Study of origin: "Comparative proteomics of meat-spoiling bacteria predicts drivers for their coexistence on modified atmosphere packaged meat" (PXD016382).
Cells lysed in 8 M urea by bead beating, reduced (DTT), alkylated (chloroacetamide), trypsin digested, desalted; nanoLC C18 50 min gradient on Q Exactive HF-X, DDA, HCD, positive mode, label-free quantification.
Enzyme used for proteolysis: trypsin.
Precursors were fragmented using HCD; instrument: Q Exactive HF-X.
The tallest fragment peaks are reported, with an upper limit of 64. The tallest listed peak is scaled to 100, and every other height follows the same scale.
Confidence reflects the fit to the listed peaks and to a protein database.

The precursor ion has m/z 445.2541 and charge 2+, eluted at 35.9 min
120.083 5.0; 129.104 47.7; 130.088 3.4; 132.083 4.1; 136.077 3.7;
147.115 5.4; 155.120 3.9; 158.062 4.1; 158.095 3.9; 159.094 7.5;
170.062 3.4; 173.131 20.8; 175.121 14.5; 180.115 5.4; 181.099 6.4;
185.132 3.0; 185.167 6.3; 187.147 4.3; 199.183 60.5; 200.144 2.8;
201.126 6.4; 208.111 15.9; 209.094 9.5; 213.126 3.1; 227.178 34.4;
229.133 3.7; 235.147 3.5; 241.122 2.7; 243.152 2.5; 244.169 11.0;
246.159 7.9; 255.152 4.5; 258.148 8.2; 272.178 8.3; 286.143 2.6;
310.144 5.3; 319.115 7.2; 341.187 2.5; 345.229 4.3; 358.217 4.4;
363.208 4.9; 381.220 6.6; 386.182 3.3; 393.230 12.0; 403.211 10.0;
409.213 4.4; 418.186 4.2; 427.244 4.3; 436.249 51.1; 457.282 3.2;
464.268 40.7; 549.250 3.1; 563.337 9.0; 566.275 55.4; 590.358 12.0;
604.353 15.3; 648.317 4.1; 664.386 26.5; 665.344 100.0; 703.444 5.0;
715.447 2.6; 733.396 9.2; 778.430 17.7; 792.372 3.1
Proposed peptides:
- QPTVAFAR	99%
Mods: none | Theoretical neutral mass: 888.4818 Da | Bonds covered: 7 of 7 | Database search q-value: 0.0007 | Order not fixed by the main ion series: none
Fragment assignments: F immonium (120.083), y1-17 (158.095), y1 (175.121), b2-18 (208.111), b2-17 (209.094), y2-17 (229.133), y2 (246.159), b3-17 (310.144), y7^2+ (381.220), y3 (393.230), b4-17 (409.213), p-18^2+ (436.249), y4 (464.268), y5 (563.337), y6 (664.386)